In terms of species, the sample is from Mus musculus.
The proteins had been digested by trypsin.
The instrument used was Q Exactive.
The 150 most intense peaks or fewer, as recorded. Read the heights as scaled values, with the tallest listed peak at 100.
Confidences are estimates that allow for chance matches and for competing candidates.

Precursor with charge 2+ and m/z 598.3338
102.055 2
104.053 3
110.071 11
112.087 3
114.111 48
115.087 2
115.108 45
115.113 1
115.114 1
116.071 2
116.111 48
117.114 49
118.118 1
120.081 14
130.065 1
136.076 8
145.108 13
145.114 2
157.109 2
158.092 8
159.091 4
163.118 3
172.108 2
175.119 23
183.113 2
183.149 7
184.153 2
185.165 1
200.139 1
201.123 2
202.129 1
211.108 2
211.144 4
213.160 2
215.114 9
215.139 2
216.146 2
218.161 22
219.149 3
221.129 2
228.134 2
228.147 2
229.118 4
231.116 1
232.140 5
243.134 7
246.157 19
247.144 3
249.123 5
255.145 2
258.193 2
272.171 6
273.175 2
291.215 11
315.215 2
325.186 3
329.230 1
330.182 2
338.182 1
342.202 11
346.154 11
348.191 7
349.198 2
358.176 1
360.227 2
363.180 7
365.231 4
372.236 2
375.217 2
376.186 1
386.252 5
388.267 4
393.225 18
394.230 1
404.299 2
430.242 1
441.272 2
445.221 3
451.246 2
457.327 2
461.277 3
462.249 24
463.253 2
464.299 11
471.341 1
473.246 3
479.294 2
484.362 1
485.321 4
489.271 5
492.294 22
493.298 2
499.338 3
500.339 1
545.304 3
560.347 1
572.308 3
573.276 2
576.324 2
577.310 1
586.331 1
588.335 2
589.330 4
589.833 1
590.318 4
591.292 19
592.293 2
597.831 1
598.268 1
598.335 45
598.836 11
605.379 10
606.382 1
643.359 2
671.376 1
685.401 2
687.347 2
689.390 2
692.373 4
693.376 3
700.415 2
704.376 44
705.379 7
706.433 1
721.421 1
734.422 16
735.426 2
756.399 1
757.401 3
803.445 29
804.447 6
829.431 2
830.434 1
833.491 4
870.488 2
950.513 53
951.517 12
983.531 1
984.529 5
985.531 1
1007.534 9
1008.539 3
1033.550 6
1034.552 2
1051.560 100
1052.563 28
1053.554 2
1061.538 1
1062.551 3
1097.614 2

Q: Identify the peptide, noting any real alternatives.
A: (itraq4)-TFVLEVMGR [99%]

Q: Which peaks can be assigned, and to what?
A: 102.055: E immonium; 104.053: M immonium; 112.087: R-NH3 immonium; 114.111: reporter ion; 115.108: reporter ion; 115.113: reporter ion; 115.114: reporter ion; 116.111: reporter ion; 117.114: reporter ion; 118.118: reporter ion M+1; 120.081: F immonium; 145.108: whole tag; 157.109: y1-H2O+; 158.092: y1-NH3+; 175.119: y1+; 185.165: int VL-CO; 201.123: int EV-CO; 211.108: int EV-H2O; 213.160: int VL; 215.114: y2-NH3+; 215.139: int LE-CO; 218.161: a1+; 219.149: int FV-CO; 229.118: int EV; 231.116: int VM; 232.140: y2+; 243.134: int LE; 246.157: b1+; 247.144: int FV; 342.202: int VLE; 346.154: y3-NH3+; 360.227: int FVL; 363.180: y3+; 365.231: a2+; 375.217: b2-H2O+; 393.225: b2+; 394.230: b2+ M+1; 441.272: int VLEV; 445.221: y4-NH3+; 462.249: y4+; 463.253: y4+ M+1; 464.299: a3+; 473.246: int LEVM; 489.271: int FVLE; 492.294: b3+; 493.298: b3+ M+1; 573.276: y5-H2O+; 589.330: p-H2O++; 589.833: p-H2O++ M+1; 591.292: y5+; 592.293: y5+ M+1; 598.335: p++; 598.836: p++ M+1; 605.379: b4+; 606.382: b4+ M+1; 687.347: y6-NH3+; 704.376: y6+; 705.379: y6+ M+1; 734.422: b5+; 735.426: b5+ M+1; 803.445: y7+; 804.447: y7+ M+1; 833.491: b6+; 950.513: y8+; 951.517: y8+ M+1

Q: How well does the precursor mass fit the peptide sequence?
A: theoretical_mz=598.3349; error=-1.9 ppm.

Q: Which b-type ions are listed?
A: b1, b2, b3, b4, b5 and b6.